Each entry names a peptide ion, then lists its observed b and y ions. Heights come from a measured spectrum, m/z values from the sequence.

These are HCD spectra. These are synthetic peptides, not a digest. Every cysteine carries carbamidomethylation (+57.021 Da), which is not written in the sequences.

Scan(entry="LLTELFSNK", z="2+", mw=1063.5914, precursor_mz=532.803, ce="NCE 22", mz=[147.113,227.175,261.156,328.223,348.188,419.719,457.266,476.261,495.256,570.350,608.340,717.418,737.383,838.430,951.515], h=[19,556,26,73,63,170,46,68,138,57,98,27,124,999,97], ann=["y1","b2","y2","b3","y3","y7²⁺","b4","y8²⁺","y4","b5","y5","b6","y6","y7","y8"])

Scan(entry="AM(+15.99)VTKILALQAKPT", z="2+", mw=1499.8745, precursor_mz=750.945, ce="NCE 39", mz=[120.066,217.118,219.080,318.148,345.213,416.250,419.196,422.752,479.294,544.309,547.291,657.393,660.375,728.430,773.459,841.514,844.496,957.580,1082.693,1085.639], h=[23,999,500,180,99,21,173,12,12,12,47,11,130,19,71,23,144,47,12,11], ann=["y1","y2","b2","b3","y3","y4","b4","b8²⁺","b9²⁺","y5","b5","y6","b6","y7","b7","y8","b8","b9","y10","b10"])

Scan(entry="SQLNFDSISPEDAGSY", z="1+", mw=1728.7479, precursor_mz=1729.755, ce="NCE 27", mz=[216.098,329.182,443.225,512.199,590.293,641.241,705.320,738.294,792.352,825.326,905.436,938.410,992.468,1025.442,1140.469,1218.564,1287.538,1333.591,1401.580,1404.628,1461.649,1514.665,1548.681], h=[33,21,42,24,84,11,93,999,104,942,170,78,252,108,39,40,51,46,37,75,32,30,28], ann=["b2","b3","b4","y5","b5","y6","b6","y7","b7","y8","b8","y9","b9","y10","y11","b11","y12","b12","y13","b13","b14","y14","b15"])

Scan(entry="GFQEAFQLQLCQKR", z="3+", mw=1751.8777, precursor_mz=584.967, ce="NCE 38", mz=[175.119,205.097,296.155,303.214,333.156,352.697,416.727,431.272,462.198,473.269,533.235,537.298,591.303,610.832,646.351,680.304,704.387,710.872,774.901,832.446,945.530,1073.588,1220.657,1291.694,1420.737], h=[457,391,47,155,109,72,66,228,31,238,13,145,763,227,181,6,946,93,20,999,887,366,155,113,13], ann=["y1","b2","y4²⁺","y2","b3","y5²⁺","y6²⁺","y3","b4","y7²⁺","b5","y8²⁺","y4","y9²⁺","y10²⁺","b6","y5","y11²⁺","y12²⁺","y6","y7","y8","y9","y10","y11"])

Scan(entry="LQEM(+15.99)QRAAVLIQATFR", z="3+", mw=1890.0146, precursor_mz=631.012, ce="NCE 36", mz=[175.119,242.150,423.235,437.216,472.735,494.272,622.331,735.415,785.424,848.499,889.473,944.462,1043.530], h=[614,541,116,101,117,400,999,660,309,564,102,106,310], ann=["y1","b2","y3","b7²⁺","b8²⁺","y4","y5","y6","b14²⁺","y7","y15²⁺","b8","b9"])

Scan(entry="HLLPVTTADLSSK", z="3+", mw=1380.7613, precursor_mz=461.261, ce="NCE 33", mz=[147.113,231.147,234.145,251.150,321.177,364.234,434.261,461.287,549.288,560.355,620.325,721.373,822.420], h=[278,72,160,498,258,999,229,447,276,279,395,370,281], ann=["y1","b4²⁺","y2","b2","y3","b3","y4","b4","y5","b5","y6","y7","y8"])

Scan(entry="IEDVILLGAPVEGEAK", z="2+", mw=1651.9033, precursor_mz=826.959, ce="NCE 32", mz=[147.113,218.150,243.134,347.193,358.161,404.214,457.229,533.257,570.313,683.397,729.378,800.415,857.436,970.520,1083.604,1196.688], h=[74,51,180,30,619,171,443,163,397,137,585,183,999,544,423,187], ann=["y1","y2","b2","y3","b3","y4","b4","y5","b5","b6","y7","y8","y9","y10","y11","y12"])

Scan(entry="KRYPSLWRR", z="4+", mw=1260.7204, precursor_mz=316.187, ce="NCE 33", mz=[175.119,259.153,285.203,315.695,359.211,378.549,407.738,717.415], h=[999,97,67,180,494,199,368,46], ann=["y1","y3²⁺","b2","y4²⁺","y5²⁺","y8³⁺","y6²⁺","y5"])

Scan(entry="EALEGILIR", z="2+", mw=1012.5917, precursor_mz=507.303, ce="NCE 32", mz=[175.119,201.087,257.689,288.203,314.171,350.721,401.287,407.263,442.782,443.214,500.235,514.371,571.393,613.319,700.435,813.519,884.556], h=[158,273,5,129,56,2,355,21,2,8,6,102,999,4,654,262,30], ann=["y1","b2","y4²⁺","y2","b3","y6²⁺","y3","y7²⁺","y8²⁺","b4","b5","y4","y5","b6","y6","y7","y8"])

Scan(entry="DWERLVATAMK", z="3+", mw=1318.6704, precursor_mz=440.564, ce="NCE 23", mz=[147.113,261.141,278.153,294.132,302.114,310.675,349.190,350.674,400.208,435.727,445.268,450.238,509.789,521.275,587.257,602.829,620.344,700.341,799.410,870.447], h=[42,20,36,51,147,17,57,84,39,30,80,125,999,456,103,45,71,239,47,15], ann=["y1","y5²⁺","y2","b4²⁺","b2","y6²⁺","y3","b5²⁺","b6²⁺","b7²⁺","y8²⁺","y4","y9²⁺","y5","b4","y10²⁺","y6","b5","b6","b7"])